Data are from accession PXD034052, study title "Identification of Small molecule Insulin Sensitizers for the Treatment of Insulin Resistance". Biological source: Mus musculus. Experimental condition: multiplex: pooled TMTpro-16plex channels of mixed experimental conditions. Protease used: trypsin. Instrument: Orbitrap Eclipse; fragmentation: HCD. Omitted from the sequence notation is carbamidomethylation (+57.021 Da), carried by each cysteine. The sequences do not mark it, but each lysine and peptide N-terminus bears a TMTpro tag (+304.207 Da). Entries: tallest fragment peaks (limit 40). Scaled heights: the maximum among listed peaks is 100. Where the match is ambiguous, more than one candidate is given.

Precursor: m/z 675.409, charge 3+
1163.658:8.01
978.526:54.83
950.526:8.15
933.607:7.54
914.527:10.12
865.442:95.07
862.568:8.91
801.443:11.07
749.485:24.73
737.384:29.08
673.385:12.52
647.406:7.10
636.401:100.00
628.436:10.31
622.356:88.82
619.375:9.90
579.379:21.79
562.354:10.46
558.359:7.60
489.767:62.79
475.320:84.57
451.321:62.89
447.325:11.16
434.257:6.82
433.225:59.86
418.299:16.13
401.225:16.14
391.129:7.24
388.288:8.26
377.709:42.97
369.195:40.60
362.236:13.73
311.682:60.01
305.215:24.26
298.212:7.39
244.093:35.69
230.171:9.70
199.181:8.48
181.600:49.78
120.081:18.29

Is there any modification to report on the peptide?
Yes. Modification(s): oxidation on M3.

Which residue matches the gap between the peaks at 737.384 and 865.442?
Gap 128.058: glutamine (Q), residue mass 128.059.

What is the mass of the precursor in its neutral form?
2023.205 Da; that is (m/z − 1.00728) times 3.

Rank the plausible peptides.
* GIM[Oxidation]DQLIALLGQK	99%

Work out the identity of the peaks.
451.321: y1+
579.379: y2+
636.401: y3+
749.485: y4+
862.568: y5+
933.607: y6+
362.236: b1+
475.320: b2+
622.356: b3+
737.384: b4+
865.442: b5+
978.526: b6+
562.354: y2-NH3+
619.375: y3-NH3+
558.359: b3-CH4SO+
673.385: b4-CH4SO+
801.443: b5-CH4SO+
914.527: b6-CH4SO+
447.325: a2+
950.526: a6+
244.093: int DQ
298.212: int LIA
391.129: int M[Oxidation]DQ
305.215: intact tag

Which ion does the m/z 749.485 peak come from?
The m/z 749.485 peak is y4+, meaning the last 4 residues (LGQK), charge 1+.

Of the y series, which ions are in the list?
y1, y2, y3, y4, y5 and y6.

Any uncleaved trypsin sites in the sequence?
No.

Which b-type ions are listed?
b1, b2, b3, b4, b5 and b6.